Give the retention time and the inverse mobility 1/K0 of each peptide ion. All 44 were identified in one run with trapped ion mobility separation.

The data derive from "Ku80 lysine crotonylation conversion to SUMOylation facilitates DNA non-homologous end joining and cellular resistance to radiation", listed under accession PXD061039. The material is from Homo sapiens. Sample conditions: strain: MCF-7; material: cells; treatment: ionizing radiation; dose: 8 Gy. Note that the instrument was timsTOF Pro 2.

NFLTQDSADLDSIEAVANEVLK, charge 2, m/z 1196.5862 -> 1/K0 1.300, RT 86.0 min
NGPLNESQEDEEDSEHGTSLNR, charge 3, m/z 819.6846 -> 1/K0 0.978, RT 12.5 min
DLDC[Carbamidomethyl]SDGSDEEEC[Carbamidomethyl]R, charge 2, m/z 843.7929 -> 1/K0 1.029, RT 8.1 min
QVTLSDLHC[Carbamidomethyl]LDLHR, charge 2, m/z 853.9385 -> 1/K0 1.117, RT 36.0 min
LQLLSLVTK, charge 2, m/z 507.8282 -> 1/K0 0.864, RT 55.6 min
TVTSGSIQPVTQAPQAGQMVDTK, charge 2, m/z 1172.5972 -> 1/K0 1.258, RT 33.9 min
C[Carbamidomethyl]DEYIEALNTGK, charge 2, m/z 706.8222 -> 1/K0 0.994, RT 28.9 min
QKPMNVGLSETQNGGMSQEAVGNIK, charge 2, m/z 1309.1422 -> 1/K0 1.321, RT 30.4 min
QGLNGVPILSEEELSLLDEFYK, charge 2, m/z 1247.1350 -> 1/K0 1.324, RT 87.4 min
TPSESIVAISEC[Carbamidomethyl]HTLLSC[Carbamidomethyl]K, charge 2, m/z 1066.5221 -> 1/K0 1.321, RT 44.5 min
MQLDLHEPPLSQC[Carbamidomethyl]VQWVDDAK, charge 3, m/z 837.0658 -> 1/K0 0.979, RT 61.4 min
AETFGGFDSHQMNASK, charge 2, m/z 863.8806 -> 1/K0 1.105, RT 19.1 min
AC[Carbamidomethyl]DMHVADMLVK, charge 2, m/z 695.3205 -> 1/K0 1.039, RT 31.2 min
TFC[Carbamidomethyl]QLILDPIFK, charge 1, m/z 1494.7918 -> 1/K0 0.857, RT 77.9 min
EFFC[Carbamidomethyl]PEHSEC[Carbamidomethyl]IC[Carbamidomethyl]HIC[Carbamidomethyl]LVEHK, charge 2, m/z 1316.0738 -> 1/K0 1.314, RT 36.8 min
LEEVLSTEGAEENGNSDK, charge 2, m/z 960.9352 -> 1/K0 1.123, RT 20.9 min
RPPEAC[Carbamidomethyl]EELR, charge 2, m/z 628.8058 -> 1/K0 0.950, RT 6.3 min
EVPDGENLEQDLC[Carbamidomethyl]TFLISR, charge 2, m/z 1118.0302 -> 1/K0 1.253, RT 81.5 min
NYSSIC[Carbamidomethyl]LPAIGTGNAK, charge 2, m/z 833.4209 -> 1/K0 1.069, RT 44.4 min
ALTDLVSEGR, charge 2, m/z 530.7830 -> 1/K0 0.872, RT 30.0 min
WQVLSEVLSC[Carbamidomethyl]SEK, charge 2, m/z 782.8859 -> 1/K0 1.041, RT 56.7 min
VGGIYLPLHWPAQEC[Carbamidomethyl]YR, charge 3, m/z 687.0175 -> 1/K0 0.886, RT 62.1 min
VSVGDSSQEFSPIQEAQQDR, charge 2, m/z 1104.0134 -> 1/K0 1.198, RT 37.3 min
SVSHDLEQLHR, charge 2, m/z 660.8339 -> 1/K0 0.980, RT 8.1 min
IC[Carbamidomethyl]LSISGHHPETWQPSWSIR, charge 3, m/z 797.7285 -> 1/K0 0.980, RT 48.3 min
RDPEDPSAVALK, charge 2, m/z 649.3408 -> 1/K0 0.944, RT 11.5 min
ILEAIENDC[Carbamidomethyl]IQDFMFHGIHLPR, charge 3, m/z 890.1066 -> 1/K0 1.096, RT 76.9 min
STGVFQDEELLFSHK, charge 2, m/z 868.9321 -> 1/K0 1.115, RT 50.0 min
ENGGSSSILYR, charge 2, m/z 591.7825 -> 1/K0 0.907, RT 17.5 min
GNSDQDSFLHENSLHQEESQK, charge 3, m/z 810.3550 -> 1/K0 0.990, RT 14.3 min
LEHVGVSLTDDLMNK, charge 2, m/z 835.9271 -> 1/K0 1.096, RT 40.6 min
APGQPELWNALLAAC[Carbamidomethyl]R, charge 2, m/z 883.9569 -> 1/K0 1.104, RT 69.0 min
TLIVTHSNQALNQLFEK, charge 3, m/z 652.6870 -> 1/K0 0.859, RT 46.4 min
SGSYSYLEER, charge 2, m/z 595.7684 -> 1/K0 0.909, RT 15.3 min
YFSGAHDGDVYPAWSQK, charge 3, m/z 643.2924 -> 1/K0 0.870, RT 29.5 min
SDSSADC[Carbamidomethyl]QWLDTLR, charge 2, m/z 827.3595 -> 1/K0 1.058, RT 46.8 min
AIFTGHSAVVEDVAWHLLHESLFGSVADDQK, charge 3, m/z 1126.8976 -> 1/K0 1.204, RT 81.7 min
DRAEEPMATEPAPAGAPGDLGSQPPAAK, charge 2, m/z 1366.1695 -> 1/K0 1.333, RT 30.1 min
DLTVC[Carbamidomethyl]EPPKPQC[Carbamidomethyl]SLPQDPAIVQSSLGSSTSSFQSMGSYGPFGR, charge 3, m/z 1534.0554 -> 1/K0 1.215, RT 74.2 min
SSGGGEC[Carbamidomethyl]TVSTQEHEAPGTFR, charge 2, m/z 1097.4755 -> 1/K0 1.187, RT 11.1 min
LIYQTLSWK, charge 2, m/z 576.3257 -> 1/K0 0.914, RT 43.8 min
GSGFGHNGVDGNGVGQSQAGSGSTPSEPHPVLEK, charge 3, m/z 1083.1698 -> 1/K0 1.068, RT 20.2 min
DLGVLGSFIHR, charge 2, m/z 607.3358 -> 1/K0 0.956, RT 57.6 min
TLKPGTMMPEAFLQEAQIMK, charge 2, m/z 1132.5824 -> 1/K0 1.286, RT 68.6 min